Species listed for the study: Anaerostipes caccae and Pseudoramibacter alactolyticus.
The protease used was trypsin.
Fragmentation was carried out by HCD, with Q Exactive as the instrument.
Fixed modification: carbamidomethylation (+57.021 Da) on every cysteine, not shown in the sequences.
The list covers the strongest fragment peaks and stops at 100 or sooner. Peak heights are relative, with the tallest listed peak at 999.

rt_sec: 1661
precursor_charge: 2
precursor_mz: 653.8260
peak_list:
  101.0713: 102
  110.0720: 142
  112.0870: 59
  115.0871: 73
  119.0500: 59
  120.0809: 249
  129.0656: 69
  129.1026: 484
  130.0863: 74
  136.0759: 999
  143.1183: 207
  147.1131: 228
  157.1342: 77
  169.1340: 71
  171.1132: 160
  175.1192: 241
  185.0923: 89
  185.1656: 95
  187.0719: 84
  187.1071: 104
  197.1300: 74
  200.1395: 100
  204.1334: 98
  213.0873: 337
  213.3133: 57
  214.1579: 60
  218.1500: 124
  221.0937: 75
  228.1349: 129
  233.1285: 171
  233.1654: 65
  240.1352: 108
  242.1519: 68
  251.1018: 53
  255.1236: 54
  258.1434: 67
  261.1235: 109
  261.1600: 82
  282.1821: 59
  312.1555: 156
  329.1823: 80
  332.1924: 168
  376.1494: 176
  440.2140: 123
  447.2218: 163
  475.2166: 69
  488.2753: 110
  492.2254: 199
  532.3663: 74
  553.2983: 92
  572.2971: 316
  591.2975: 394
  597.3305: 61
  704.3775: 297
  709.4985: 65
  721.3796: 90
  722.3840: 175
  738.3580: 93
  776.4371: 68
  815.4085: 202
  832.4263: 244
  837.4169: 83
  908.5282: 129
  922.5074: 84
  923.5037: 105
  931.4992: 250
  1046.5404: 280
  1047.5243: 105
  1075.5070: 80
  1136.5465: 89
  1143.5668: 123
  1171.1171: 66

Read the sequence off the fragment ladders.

The precursor ion (m/z 653.8260, charge 2+) has a neutral mass of 1305.637 Da.

Reading from the C-terminal end, the y series starts at water plus a proton (19.018):
y1 147.1131: +128.0953 = K
y2 218.1500: +71.0369 = A
y3 332.1924: +114.0424 = N
y4 492.2254: +160.0330 = C(+57.02)
y5 591.2975: +99.0721 = V
y6 704.3775: +113.0800 = L/I
y7 832.4263: +128.0488 = Q
y8 931.4992: +99.0729 = V
y9 1046.5404: +115.0412 = D
Last y -> MH+ (whole peptide): 260.10 = tentatively L/I + M(+15.99), or P + Y, order unknown

b ions: N-terminus first, starting mass one proton (1.007):
b2 261.1235: +260.1162 = tentatively L/I + M(+15.99), or P + Y, order unknown
b3 376.1494: +115.0259 = D
b4 475.2166: +99.0672 = V

These steps get as far as (260.1162 Da)DVQLVCNAK, leaving the gaps open. Any L could be I.

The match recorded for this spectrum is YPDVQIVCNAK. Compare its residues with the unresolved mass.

The gap of 260.1162 is YP, calculated 260.116.
Whole peptide: calculated 1305.639 Da, measured 1305.637.

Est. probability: 99%
Assigned peaks:
- 136.08: immonium Y
- 129.10: y1-H2O
- 591.30: y5
- 213.09: int(PD)
- 572.30: y10²⁺
- 704.38: y6
- 1046.54: y9
- 931.50: y8
- 832.43: y7
- 147.11: y1
- 815.41: y7-NH3
- 492.23: y4
- 376.15: b3
- 233.13: a2
- 332.19: y3
- 447.22: a4
- 312.16: int(PDV)
- 228.13: int(VQ)
- 218.15: y2
- 1143.57: y10
- 440.21: int(PDVQ)
- 261.12: b2
- 101.07: immonium Q
- 200.14: y2-H2O
- 553.30: int(PDVQI)
- 185.09: int(PD-CO)
- 130.09: y1-NH3
- 475.22: b4
- 242.15: int(QI)